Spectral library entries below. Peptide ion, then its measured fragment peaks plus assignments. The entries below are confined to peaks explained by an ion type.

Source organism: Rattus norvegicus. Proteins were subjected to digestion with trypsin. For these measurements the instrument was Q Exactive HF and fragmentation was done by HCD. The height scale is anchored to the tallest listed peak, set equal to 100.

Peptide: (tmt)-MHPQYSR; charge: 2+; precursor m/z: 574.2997
BEGIN PEAKS
    101.071, 8.1 (imm(Q))
    110.072, 41.3 (imm(H))
    112.087, 19.5 (imm(R-NH3))
    136.076, 7.8 (imm(Y))
    158.093, 21.4 (y1-NH3)
    175.119, 85.8 (y1)
    226.119, 21.3 (int(PQ))
    230.171, 82.5 (tag ion)
    262.152, 10.3 (y2)
    333.216, 27.4 (a1)
    361.211, 79.5 (b1)
    362.194, 37.2 (b4++)
    389.183, 8.4 (int(PQY))
    408.187, 10.2 (y3-NH3)
    443.721, 9.8 (b5++)
    470.275, 22.7 (a2)
    498.270, 100.0 (b2)
    565.292, 27.6 (precursor-H2O++)
    565.788, 33.8 (precursor-NH3++)
    650.328, 82.0 (y5)
    723.380, 15.8 (b4)
    787.385, 65.3 (y6)
    886.448, 11.5 (b5)
    955.458, 9.5 (b6-H2O)
END PEAKS
Probability correct: 85%

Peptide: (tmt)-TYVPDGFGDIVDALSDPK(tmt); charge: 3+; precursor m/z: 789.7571
BEGIN PEAKS
    120.081, 14.4 (imm(F))
    187.071, 1.3 (int(DA))
    201.124, 2.4 (int(LS))
    205.097, 1.6 (int(GF))
    215.103, 2.6 (int(VD))
    229.119, 1.4 (int(DI))
    230.171, 5.4 (tag ion)
    237.168, 2.5 (y2++)
    270.108, 1.8 (int(PDG))
    286.140, 4.7 (int(GDI))
    320.124, 2.7 (int(DGF))
    328.188, 2.9 (int(DIV))
    376.276, 7.6 (y1)
    377.145, 2.7 (int(DGFG))
    473.329, 100.0 (y2)
    494.283, 6.2 (b2)
    565.356, 2.4 (a3)
    588.356, 9.8 (y3)
    589.226, 17.7 (int(PDGFGD))
    593.350, 51.7 (b3)
    675.390, 18.8 (y4)
    805.429, 8.7 (b5)
    859.509, 3.8 (y6)
    862.452, 11.8 (b6)
    974.537, 6.9 (y7)
    1009.522, 6.7 (b7)
    1066.542, 2.6 (b8)
    1073.606, 3.4 (y8)
    1163.559, 1.3 (b9-H2O)
    1181.570, 30.4 (b9)
    1294.652, 5.5 (b10)
END PEAKS
Probability correct: 99%

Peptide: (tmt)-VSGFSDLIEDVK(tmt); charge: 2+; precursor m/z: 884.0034
BEGIN PEAKS
    120.081, 12.2 (imm(F))
    230.171, 100.0 (tag ion)
    301.244, 25.1 (a1)
    329.239, 48.0 (b1)
    376.276, 79.8 (y1)
    416.272, 14.0 (b2)
    473.293, 6.5 (b3)
    475.345, 87.8 (y2)
    590.374, 17.4 (y3)
    620.364, 17.6 (b4)
    707.395, 6.8 (b5)
    719.417, 23.6 (y4)
    822.421, 46.5 (b6)
    832.504, 10.0 (y5)
    875.001, 18.4 (precursor-H2O++)
    875.494, 25.0 (precursor-NH3++)
    935.506, 16.7 (b7)
    945.587, 25.9 (y6)
    1048.589, 15.8 (b8)
    1147.652, 6.7 (y8)
    1148.648, 6.9 (y8 isotope)
    1177.635, 9.5 (b9)
    1292.660, 40.0 (b10)
    1351.724, 6.7 (y10)
    1391.736, 7.2 (b11)
    1438.763, 20.0 (y11)
END PEAKS
Probability correct: 99%

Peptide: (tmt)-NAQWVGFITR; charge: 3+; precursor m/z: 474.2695
BEGIN PEAKS
    101.071, 2.7 (imm(Q))
    120.081, 14.8 (imm(F))
    158.093, 4.2 (y1-NH3)
    159.092, 77.3 (imm(W))
    175.119, 15.1 (y1)
    177.102, 3.7 (int(GF-CO))
    205.097, 3.8 (int(GF))
    215.139, 2.6 (int(IT))
    230.171, 11.4 (tag ion)
    259.140, 10.9 (y2-NH3)
    276.167, 6.8 (y2)
    318.182, 2.8 (int(GFI))
    344.214, 9.9 (b1)
    372.225, 2.7 (y3-NH3)
    387.254, 3.7 (a2)
    389.251, 10.3 (y3)
    415.251, 19.2 (b2)
    419.230, 1.8 (int(GFIT))
    515.316, 8.8 (a3)
    536.320, 10.7 (y4)
    543.309, 88.1 (b3)
    576.315, 2.2 (y5-NH3)
    593.341, 100.0 (y5)
    692.411, 20.2 (y6)
    701.395, 11.4 (a4)
    712.369, 3.3 (b4-NH3)
    729.390, 31.3 (b4)
    878.491, 7.1 (y7)
    885.477, 1.9 (b6)
END PEAKS
Probability correct: 99%